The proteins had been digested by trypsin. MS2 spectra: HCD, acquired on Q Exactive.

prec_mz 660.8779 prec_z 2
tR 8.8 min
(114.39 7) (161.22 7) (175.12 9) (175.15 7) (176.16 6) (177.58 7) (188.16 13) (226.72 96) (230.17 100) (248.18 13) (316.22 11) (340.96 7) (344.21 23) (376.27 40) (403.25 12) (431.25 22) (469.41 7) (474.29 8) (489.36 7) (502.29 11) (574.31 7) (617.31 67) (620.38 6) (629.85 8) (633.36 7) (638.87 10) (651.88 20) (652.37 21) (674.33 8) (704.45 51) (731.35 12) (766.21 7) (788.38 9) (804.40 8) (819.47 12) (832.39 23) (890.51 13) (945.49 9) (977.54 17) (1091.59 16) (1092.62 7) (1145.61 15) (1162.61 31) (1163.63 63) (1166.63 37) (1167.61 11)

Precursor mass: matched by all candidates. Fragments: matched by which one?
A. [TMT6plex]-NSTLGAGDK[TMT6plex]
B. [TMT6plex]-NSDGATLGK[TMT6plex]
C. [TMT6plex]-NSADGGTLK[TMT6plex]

[TMT6plex]-NSADGGTLK[TMT6plex] (C). How many b and y ions does each candidate match? 6 for A, 7 for B and 14 for C.

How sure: 0.99
Ions assigned: 230.17 [tag ion] | 316.22 [a1] | 344.21 [b1] | 376.27 [y1] | 403.25 [a2] | 431.25 [b2] | 474.29 [a3] | 489.36 [y2] | 502.29 [b3] | 617.31 [b4] | 651.88 [p-H2O++] | 652.37 [p-NH3++] | 674.33 [b5] | 704.45 [y5] | 731.35 [b6] | 804.40 [a7] | 819.47 [y6] | 832.39 [b7] | 890.51 [y7] | 945.49 [b8] | 977.54 [y8]